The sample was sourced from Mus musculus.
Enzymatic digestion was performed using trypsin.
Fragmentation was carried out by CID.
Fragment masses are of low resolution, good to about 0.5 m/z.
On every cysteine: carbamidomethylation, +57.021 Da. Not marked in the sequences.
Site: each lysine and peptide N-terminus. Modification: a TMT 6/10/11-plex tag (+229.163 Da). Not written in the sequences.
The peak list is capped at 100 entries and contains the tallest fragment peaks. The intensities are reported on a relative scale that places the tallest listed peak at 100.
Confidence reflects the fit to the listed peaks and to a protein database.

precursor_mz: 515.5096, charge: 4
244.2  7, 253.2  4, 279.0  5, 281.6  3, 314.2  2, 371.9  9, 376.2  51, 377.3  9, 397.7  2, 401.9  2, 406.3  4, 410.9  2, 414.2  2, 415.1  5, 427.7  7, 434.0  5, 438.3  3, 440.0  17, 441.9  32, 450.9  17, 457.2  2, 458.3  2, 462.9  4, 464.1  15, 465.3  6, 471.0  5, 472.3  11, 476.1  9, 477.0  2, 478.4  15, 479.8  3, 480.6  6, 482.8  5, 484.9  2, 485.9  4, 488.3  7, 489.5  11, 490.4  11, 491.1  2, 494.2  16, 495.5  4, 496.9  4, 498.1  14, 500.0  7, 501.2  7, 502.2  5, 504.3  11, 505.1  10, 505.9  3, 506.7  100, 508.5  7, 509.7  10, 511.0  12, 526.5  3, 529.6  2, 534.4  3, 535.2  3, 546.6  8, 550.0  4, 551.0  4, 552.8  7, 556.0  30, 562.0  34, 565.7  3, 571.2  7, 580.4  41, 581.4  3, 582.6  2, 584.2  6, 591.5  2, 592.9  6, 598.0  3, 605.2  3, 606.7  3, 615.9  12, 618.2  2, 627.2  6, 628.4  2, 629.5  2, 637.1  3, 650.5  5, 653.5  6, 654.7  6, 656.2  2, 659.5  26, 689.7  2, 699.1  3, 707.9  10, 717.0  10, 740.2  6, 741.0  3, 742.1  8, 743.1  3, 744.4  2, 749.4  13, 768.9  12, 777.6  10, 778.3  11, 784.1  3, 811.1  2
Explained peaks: 376.2 [y1 +K] | 562.0 [y3 +GE] | 778.3 [y5 +DT] | 506.7 [y7^2 +HP] | 580.4 [y8^2 +F] | 615.9 [y9^2 +A] | 659.5 [y10^2 +S] | 440.0 [y10^3] | 717.0 [y11^2 +D] | 478.4 [y11^3] | 464.1 [b2 +YA] | 627.2 [b3 +Y] | 742.1 [b4 +D] | 749.4 [b11^2] | 777.6 [b12^2 +G] | 768.9 [b12-H2O^2] | 511.0 [prec-H2O^4] | 377.3 [y1 13C] | 743.1 [b4 13C]
Best hit: YAYDSAFHPDTGEK [very strong, 99%]
Calculated mass: 2058.0100 Da
Matched intensity: 47%
Cleavages seen: 10 of 13
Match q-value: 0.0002
Protein match: Sideroflexin-1 (Sfxn1, Q99JR1)
Location: 73-86